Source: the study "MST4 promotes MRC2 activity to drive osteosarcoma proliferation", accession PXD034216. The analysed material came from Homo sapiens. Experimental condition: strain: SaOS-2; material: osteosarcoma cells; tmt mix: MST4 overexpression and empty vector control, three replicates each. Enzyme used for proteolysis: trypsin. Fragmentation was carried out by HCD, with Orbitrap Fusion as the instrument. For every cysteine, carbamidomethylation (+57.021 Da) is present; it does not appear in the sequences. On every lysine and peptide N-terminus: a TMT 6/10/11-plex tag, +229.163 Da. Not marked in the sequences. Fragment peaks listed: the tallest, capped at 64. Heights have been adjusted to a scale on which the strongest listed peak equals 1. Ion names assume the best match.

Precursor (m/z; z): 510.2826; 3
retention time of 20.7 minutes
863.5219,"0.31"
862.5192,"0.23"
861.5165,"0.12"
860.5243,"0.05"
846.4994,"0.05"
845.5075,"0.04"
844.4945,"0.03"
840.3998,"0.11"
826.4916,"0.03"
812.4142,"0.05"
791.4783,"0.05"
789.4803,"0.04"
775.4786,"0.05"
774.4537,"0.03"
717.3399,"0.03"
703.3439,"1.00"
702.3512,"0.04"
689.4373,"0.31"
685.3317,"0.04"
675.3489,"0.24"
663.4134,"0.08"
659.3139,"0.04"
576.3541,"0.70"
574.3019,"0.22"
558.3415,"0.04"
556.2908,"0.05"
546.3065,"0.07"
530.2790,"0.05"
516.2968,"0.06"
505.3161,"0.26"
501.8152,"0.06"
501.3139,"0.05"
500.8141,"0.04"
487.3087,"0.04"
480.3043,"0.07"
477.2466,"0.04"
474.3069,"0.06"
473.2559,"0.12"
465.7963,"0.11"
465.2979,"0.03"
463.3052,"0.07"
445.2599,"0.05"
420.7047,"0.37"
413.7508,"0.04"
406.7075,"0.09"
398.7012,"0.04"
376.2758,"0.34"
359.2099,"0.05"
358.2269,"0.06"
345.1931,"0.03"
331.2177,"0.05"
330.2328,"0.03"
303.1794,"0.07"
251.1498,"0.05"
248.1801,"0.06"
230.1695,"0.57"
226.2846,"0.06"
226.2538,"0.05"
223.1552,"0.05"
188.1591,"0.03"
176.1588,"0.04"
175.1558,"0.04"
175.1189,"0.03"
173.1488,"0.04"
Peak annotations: 703.3439 b4, 576.3541 y3, 230.1695 cleaved tag, 420.7047 b5²⁺, 376.2758 y1, 689.4373 y4, 505.3161 y2, 675.3489 a4, 574.3019 b3, 473.2559 b2, 840.3998 b5, 546.3065 a3, 251.1498 int. HL, 556.2908 b3-H2O, 445.2599 a2, 359.2099 b1, 331.2177 a1, 223.1552 int. HL-CO, 477.2466 b6²⁺, 558.3415 y3-H2O, 487.3087 y2-H2O, 413.7508 y5²⁺, 685.3317 b4-H2O, 826.4916 y5
Top candidate: ENTEHLAEK (confident)
Calculated mass: 1527.8299 Da; Error: -2.5 ppm; Matched intensity: 66%; Backbone bonds with an ion: 8 of 8; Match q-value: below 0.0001; Source protein: Centrosomal protein of 170 kDa protein B (CEP170B, Q9Y4F5); Protein positions: 1449-1457; Neutral mass: 1527.826 Da